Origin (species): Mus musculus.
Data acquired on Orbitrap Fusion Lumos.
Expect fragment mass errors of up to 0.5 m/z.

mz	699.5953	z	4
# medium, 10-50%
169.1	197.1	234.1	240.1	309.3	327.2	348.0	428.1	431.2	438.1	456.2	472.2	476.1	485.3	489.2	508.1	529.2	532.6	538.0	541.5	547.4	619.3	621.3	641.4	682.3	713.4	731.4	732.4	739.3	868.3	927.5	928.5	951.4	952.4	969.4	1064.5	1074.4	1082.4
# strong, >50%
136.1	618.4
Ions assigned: nothing assigned
Putative peptide: unidentified